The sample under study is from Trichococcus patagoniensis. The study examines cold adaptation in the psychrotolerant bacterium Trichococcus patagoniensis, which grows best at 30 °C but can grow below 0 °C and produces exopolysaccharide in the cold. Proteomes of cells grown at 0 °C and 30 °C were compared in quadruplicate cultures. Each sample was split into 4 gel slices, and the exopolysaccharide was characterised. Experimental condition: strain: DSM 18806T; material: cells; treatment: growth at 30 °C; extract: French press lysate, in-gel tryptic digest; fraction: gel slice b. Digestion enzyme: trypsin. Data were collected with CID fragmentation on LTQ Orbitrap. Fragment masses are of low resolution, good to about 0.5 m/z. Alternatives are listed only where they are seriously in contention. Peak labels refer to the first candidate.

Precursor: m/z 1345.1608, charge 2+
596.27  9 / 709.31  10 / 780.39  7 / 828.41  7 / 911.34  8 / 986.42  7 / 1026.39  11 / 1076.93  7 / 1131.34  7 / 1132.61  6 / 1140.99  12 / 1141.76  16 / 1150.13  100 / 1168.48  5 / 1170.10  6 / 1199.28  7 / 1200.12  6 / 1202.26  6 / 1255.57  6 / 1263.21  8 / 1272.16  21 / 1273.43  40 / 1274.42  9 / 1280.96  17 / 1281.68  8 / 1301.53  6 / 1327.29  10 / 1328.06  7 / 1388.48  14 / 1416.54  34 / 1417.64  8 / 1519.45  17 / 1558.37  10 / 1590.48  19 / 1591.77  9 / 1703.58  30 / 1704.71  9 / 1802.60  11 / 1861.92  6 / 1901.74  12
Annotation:
1150.13	y21++
1273.43	y11
1416.54	b14
1703.58	y15
1272.16	b24++ or y23-H2O++
1590.48	y14
1280.96	y23++
1519.45	y13
1388.48	y12
1901.74	y17
1140.99	y21-H2O++
1026.39	y8-H2O
1802.60	y16
1704.71	y15 M+1
1274.42	y11 M+1
1417.64	b14 M+1
1199.28	y22++
1131.34	y9
828.41	y6
986.42	b10
1301.53	b13
1202.26	y10
Top candidate: AGYVPGKDVVLAMDAASSEFYNKEK
Conf.: high, 99%
Modified residues: none
Calculated monoisotopic mass: 2688.3105 Da
Error: -1.3 ppm
Intensity explained: 74%
Bond coverage: 13 of 24
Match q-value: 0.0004
Species: Trichococcus patagoniensis